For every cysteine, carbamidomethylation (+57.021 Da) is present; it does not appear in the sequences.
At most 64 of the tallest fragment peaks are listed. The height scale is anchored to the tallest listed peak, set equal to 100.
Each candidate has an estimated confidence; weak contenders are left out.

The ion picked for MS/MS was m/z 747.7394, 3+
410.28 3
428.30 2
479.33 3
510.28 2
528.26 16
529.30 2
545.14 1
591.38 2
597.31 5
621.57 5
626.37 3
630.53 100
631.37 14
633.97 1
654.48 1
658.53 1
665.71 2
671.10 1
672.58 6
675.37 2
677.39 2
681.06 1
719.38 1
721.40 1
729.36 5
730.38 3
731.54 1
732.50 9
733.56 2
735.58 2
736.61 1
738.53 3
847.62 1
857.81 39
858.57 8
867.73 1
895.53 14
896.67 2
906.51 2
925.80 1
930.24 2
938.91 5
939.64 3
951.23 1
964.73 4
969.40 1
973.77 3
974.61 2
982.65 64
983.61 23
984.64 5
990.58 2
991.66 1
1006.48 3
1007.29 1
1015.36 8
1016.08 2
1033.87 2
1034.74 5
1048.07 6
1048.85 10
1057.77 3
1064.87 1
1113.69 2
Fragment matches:
528.26 y4
630.53 y10(2+)
1015.36 y17(2+)
597.31 b6
857.81 b15(2+)
1048.07 b18(2+) +YSM
982.65 b9 or b17(2+)
529.30 y4 iso1
Putative peptide: LVGIITNRDLRFISDYSMK (high)
Modifications: none
Calculated monoisotopic mass: 2240.1987 Da
Precursor mass error: -1.0 ppm
Intensity explained: 56%
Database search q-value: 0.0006
Protein match: Inosine-5'-monophosphate dehydrogenase (guaB, P21879)
Position in protein: 134-152
Species: Bacillus subtilis

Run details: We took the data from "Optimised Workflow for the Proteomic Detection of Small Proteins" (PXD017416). The sample material stems from Bacillus subtilis subsp. subtilis str. 168. Recorded for this sample: strain: 168 trp+; material: cells (intracellular proteins); extract: Lys-C digest; method: LTQ Orbitrap Elite, CID. The spectra were recorded with CID fragmentation. Fragment masses are of low resolution, good to about 0.5 m/z.